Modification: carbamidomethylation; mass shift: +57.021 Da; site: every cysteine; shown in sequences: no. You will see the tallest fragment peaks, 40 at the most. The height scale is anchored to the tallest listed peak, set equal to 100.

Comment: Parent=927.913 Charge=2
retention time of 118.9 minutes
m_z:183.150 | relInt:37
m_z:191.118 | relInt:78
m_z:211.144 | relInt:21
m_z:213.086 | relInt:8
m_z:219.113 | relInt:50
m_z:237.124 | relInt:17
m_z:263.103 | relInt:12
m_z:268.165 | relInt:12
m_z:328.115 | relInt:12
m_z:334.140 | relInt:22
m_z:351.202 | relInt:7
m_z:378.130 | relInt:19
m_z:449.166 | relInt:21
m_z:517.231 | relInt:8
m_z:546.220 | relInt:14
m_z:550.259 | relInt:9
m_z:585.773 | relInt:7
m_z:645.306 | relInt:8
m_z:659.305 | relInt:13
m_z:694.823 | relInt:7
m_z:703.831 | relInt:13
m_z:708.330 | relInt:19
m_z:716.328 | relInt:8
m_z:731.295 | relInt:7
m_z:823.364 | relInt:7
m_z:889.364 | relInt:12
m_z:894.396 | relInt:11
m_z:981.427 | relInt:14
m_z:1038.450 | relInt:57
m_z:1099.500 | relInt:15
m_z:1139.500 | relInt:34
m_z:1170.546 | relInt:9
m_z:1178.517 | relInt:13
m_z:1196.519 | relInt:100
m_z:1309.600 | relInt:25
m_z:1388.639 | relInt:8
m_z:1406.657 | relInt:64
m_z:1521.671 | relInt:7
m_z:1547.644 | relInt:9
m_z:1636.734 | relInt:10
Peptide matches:
1. AFDDPLGTGSADREDAFA, probability 0.99
Modified residues: none; Molecular formula: C79H115N21O31; Share of listed intensity explained: 88%; Cleavages seen: 12 of 17; Species: Caenorhabditis elegans; Order not shown by the fragments: A1-F2, R13-A16, F17-A18
What each peak is:
m/z 237.124: y2
m/z 708.330: y6
m/z 823.364: y7
m/z 894.396: y8
m/z 981.427: y9
m/z 1038.450: y10
m/z 1139.500: y11
m/z 1196.519: y12
m/z 1309.600: y13
m/z 1406.657: y14
m/z 703.831: y14(2+)
m/z 1521.671: y15
m/z 219.113: b2
m/z 334.140: b3
m/z 449.166: b4
m/z 546.220: b5
m/z 659.305: b6
m/z 716.328: b7
m/z 1178.517: y12-18
m/z 1388.639: y14-18
m/z 694.823: y14-18(2+)
m/z 191.118: a2
m/z 183.150: internal PL-28
m/z 211.144: internal PL
m/z 213.086: internal DP
m/z 263.103: internal FD
m/z 268.165: internal PLG
m/z 328.115: internal DDP
m/z 378.130: internal FDD

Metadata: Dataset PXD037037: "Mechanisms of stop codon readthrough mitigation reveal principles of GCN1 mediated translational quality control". The study covers Caenorhabditis elegans and Homo sapiens. Peptides were produced with trypsin as the protease. The instrument in this experiment was Q Exactive HF; ions were fragmented by HCD.